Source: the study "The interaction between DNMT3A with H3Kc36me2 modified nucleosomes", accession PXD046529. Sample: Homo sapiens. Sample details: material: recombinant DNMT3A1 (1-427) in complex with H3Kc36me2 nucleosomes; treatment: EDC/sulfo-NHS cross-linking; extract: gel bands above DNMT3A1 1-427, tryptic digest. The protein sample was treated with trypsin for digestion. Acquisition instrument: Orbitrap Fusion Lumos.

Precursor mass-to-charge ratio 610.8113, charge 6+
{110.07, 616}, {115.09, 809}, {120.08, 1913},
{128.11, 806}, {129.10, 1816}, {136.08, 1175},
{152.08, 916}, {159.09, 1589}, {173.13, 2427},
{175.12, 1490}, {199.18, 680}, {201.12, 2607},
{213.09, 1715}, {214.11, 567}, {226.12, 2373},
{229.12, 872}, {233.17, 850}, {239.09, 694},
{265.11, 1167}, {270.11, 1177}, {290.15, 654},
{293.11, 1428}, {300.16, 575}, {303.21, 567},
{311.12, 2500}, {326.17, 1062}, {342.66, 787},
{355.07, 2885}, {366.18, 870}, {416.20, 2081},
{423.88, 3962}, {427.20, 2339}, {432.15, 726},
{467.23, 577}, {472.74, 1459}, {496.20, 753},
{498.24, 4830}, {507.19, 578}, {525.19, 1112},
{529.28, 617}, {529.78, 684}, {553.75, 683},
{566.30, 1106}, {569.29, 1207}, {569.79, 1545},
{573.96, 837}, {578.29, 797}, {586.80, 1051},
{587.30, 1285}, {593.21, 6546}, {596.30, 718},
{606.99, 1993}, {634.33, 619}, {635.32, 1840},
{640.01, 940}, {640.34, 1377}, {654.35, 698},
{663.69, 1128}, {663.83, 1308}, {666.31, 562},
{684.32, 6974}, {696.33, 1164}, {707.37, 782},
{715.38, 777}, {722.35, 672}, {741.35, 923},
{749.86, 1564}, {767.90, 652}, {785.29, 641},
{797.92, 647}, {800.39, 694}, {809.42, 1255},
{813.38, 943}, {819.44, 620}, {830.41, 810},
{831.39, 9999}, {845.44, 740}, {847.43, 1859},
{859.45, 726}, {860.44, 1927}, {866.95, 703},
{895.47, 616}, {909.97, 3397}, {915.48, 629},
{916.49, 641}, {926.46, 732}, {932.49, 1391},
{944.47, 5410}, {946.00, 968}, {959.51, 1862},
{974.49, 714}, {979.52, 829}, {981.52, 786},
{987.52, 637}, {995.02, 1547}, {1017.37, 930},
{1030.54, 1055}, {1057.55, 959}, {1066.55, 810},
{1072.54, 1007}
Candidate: VTVEHPDK[Acetyl]LEEKFPQVAATGDGPDIIFWAHDR
Conf.: 0.50
Other possibilities: VTVEHPDKLEEK[Acetyl]FPQVAATGDGPDIIFWAHDR (0.20)
Measured neutral mass: 3658.824 Da
Assigned peaks (best match):
110.07	imm(H)
120.08	imm(F)
159.09	imm(W)
173.13	a2+
175.12	y1+
201.12	b2+
213.09	int. PD
214.11	y3++
226.12	int. PQ
229.12	int. VE
270.11	int. DGP
290.15	y2+
326.17	int. PDI
342.66	y5++
366.18	int. VEH
416.20	y6++
423.88	y10+++
427.20	y3+
467.23	int. TVEH
472.74	y7++
498.24	y4+
529.28	y8++
529.78	y8++ M+1
566.30	b5+
586.80	y9++
587.30	b10-NH3++
635.32	y10++
640.34	b16+++
663.83	y11++
666.31	y5-H2O+
684.32	y5+
715.38	b12-H2O++
741.35	y13-NH3++
749.86	y13++
800.39	y14++
813.38	y6-H2O+
831.39	y6+
926.46	y7-H2O+
944.47	y7+
1057.55	y8+